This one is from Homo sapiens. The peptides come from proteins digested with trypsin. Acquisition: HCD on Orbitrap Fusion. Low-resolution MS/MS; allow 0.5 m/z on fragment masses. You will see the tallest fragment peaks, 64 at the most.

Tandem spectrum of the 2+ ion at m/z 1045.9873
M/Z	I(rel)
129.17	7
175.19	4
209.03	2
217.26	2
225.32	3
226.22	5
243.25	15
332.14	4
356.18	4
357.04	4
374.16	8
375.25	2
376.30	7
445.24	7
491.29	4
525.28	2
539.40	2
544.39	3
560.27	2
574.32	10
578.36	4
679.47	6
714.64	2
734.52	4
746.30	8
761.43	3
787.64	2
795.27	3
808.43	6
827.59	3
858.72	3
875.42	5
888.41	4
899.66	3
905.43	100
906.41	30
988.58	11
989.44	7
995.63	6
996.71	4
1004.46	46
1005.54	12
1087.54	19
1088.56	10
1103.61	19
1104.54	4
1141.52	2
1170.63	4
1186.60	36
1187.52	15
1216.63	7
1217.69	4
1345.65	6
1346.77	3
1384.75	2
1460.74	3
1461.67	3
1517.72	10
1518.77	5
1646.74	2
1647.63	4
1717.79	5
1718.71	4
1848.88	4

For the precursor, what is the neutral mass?
Take the m/z, subtract 1.00728, multiply what remains by 2, and you get 2089.960 Da.

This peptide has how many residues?
It has 19 residues.

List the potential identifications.
- NKMAEGDELVVPETSDNSR	99%

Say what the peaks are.
175.19 -> y1 +R; 376.30 -> y3 +NS; 491.29 -> y4 +D; 578.36 -> y5 +S; 679.47 -> y6 +T; 808.43 -> y7 +E; 905.43 -> y8 +P; 1004.46 -> y9 +V; 1103.61 -> y10 +V; 1216.63 -> y11 +L; 1345.65 -> y12 +E; 1460.74 -> y13 +D; 1517.72 -> y14 +G; 1646.74 -> y15 +E; 1717.79 -> y16 +A; 1848.88 -> y17 +M; 243.25 -> b2 +NK; 374.16 -> b3 +M; 445.24 -> b4 +A; 574.32 -> b5 +E; 746.30 -> b7 +GD; 875.42 -> b8 +E; 988.58 -> b9 +L; 1087.54 -> b10 +V; 1186.60 -> b11 +V; 560.27 -> y5-H2O; 888.41 -> y8-NH3; 226.22 -> b2-NH3; 356.18 -> b3-H2O; 1384.75 -> a13; 375.25 -> b3 isotope; 906.41 -> y8 isotope; 989.44 -> b9 isotope; 1005.54 -> y9 isotope; 1088.56 -> b10 isotope; 1104.54 -> y10 isotope; 1187.52 -> b11 isotope; 1217.69 -> y11 isotope; 1346.77 -> y12 isotope; 1461.67 -> y13 isotope; 1518.77 -> y14 isotope; 1718.71 -> y16 isotope

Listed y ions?
y1, y3, y4, y5, y6, y7, y8, y9, y10, y11, y12, y13, y14, y15, y16 and y17.

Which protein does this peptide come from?
Serine/threonine-protein kinase MRCK alpha (CDC42BPA, Q5VT25), residues 1513 to 1531.